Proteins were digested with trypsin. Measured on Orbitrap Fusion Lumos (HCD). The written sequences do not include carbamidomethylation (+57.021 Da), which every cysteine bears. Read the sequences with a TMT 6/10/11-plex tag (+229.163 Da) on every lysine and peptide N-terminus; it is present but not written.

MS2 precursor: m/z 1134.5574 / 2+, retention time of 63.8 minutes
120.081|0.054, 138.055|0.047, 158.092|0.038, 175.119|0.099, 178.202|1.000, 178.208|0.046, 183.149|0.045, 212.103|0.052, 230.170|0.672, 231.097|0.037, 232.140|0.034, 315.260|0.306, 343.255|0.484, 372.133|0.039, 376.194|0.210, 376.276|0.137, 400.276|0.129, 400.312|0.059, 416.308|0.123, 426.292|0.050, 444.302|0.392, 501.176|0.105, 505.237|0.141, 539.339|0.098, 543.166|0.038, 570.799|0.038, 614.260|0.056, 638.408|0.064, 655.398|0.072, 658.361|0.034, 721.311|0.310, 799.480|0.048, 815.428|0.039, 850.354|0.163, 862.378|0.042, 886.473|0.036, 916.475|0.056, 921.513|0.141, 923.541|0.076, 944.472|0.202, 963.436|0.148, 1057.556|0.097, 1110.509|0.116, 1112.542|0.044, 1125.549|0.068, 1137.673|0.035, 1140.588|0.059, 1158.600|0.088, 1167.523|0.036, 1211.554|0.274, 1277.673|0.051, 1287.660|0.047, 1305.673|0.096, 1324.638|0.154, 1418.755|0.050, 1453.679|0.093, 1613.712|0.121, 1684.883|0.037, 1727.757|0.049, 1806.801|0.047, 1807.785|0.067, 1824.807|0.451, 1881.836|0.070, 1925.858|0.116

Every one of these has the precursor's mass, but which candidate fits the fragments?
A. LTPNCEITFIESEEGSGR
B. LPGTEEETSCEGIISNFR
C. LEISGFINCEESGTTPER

A, peptide LTPNCEITFIESEEGSGR. Matching the b and y ions to the spectrum gives 24 for A, 4 for B and 4 for C.

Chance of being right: 99%
Ion assignments:
120.08 F immonium
158.09 y1-17
175.12 y1
212.10 int(PN)
230.17 tag ion
232.14 y2
315.26 a1
343.26 b1
372.13 int(PNC)
376.19 y4
416.31 a2
426.29 b2-18
444.30 b2
501.18 int(PNCE)
505.24 y5
614.26 int(PNCEI)
655.40 b4
721.31 y7
815.43 b5
850.35 y8
916.48 a6
944.47 b6
963.44 y9
1057.56 b7
1110.51 y10
1125.55 precursor-18^2+
1140.59 b8-18
1158.60 b8
1211.55 y11
1277.67 a9
1287.66 b9-18
1305.67 b9
1324.64 y12
1418.76 b10
1453.68 y13
1613.71 y14
1727.76 y15
1806.80 y16-18
1807.79 y16-17
1824.81 y16
1925.86 y17